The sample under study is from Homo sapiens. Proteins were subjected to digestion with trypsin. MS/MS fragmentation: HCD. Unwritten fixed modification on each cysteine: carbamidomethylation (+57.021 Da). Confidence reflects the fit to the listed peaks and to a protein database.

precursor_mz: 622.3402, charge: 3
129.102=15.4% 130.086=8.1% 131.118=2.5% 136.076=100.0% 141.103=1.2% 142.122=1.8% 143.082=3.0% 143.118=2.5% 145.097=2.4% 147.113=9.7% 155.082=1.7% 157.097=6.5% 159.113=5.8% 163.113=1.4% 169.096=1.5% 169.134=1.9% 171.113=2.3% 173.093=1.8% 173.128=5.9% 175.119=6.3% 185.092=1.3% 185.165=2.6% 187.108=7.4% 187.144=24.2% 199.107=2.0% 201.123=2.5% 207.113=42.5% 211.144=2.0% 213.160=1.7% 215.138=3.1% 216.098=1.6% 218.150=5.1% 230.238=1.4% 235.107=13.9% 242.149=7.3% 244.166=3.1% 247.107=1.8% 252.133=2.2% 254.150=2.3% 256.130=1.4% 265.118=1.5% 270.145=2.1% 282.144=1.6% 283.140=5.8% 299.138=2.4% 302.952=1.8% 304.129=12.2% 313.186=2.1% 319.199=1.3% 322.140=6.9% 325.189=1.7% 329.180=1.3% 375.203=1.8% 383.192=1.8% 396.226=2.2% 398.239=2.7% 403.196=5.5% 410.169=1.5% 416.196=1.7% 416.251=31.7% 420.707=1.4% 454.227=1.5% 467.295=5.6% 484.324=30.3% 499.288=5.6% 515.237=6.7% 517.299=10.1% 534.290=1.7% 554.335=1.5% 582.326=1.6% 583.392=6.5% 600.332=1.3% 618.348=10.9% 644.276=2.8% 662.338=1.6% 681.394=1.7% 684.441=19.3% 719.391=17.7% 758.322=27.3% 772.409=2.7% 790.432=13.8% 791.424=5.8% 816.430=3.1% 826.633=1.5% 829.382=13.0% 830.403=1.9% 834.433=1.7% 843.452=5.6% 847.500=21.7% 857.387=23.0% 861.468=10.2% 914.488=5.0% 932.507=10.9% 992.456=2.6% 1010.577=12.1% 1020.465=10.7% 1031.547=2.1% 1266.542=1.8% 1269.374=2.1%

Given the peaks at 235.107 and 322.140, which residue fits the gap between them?
The gap amounts to 87.033; the matching residue is serine (S) at residue mass 87.032.

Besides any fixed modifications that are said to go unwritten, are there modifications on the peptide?
The answer is no.

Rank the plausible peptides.
- AYSVLQATVAAATTTPTAK (0.99)

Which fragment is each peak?
129.102 y1-H2O, 130.086 y1-NH3, 136.076 immonium Y, 143.082 int AA, 143.118 int VA-CO, 145.097 int AT-CO, 147.113 y1, 155.082 int AT-H2O, 159.113 int SV-CO, 169.096 int SV-H2O, 171.113 int VA, 173.093 int AT, 185.165 int VL-CO, 187.108 int SV, 199.107 int TP, 201.123 y2-NH3, 207.113 a2, 213.160 int VL, 218.150 y2, 235.107 b2, 242.149 int LQ, 252.133 int PTA-H2O, 270.145 int PTA, 304.129 b3-H2O, 313.186 int LQA, 319.199 y3, 322.140 b3, 398.239 y4-H2O, 403.196 b4-H2O, 416.251 y4, 499.288 y5-H2O, 517.299 y5, 534.290 b5, 600.332 y6-H2O, 618.348 y6, 719.391 y7, 790.432 y8, 816.430 b8-H2O, 834.433 b8, 843.452 y9-H2O, 861.468 y9, 914.488 y10-H2O, 932.507 y10

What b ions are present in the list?
b2, b3, b5 and b8.

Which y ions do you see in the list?
y1, y2, y3, y4, y5, y6, y7, y8, y9 and y10.